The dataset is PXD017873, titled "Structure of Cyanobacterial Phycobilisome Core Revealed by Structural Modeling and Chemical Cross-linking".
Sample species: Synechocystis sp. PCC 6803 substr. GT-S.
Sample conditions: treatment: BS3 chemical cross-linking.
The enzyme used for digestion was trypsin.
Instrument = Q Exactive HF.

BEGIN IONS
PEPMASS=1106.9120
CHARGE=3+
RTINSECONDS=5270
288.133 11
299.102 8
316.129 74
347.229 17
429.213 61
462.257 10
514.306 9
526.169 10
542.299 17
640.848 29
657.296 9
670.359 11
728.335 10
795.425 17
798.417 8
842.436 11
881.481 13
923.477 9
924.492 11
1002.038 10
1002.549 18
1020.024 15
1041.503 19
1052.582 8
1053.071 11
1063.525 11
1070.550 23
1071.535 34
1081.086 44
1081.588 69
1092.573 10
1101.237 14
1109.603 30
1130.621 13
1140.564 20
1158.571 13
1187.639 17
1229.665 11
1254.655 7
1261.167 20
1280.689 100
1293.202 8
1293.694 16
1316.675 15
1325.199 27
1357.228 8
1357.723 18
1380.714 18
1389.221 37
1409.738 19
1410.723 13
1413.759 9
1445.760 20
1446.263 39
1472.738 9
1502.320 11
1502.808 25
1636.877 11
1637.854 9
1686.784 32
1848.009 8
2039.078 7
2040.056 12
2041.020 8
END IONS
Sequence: WELLQQM(ox)NVGTRPINLEPIFQGYIDSLK (confidence 0.99)
Formula: C151H236N38O44S
Calculated mass: 3317.7118 Da
Explained intensity: 71%
Bond coverage: 19 of 27
Protein: Keratin, type II cytoskeletal 2 epidermal (KRT2, P35908)
Order not fixed by the main ion series: W1-E2, P13-I14, N15-L16, P18-I19, G22-I24, S26-K28
Marked peaks: 347.229 y(3) | 462.257 y(4) | 795.425 y(7) | 923.477 y(8) | 1070.550 y(9) | 1280.689 y(11) | 640.848 y(11)++ | 1409.738 y(12) | 1636.877 y(14) | 1002.038 y(17)++ | 1052.582 y(18)++ | 1081.086 y(19)++ | 1130.621 y(20)++ | 1187.639 y(21)++ | 1261.167 y(22)++ | 1325.199 y(23)++ | 1389.221 y(24)++ | 1445.760 y(25)++ | 1502.320 y(26)++ | 316.129 b(2) | 429.213 b(3) | 542.299 b(4) | 670.359 b(5) | 798.417 b(6) | 1158.571 b(9) | 1472.738 b(12) | 1020.024 b(17)++ | 1316.675 y(23)-NH3++ | 1357.228 y(24)-CH4SO++ | 1380.714 y(24)-NH3++ | 1413.759 y(25)-CH4SO++ | 1140.564 b(9)-H2O | 288.133 a(2) | 514.306 a(4) | 1101.237 precursor-NH3+++ | 1081.588 y(19)++ isotope | 1357.723 y(24)-CH4SO++ isotope | 1446.263 y(25)++ isotope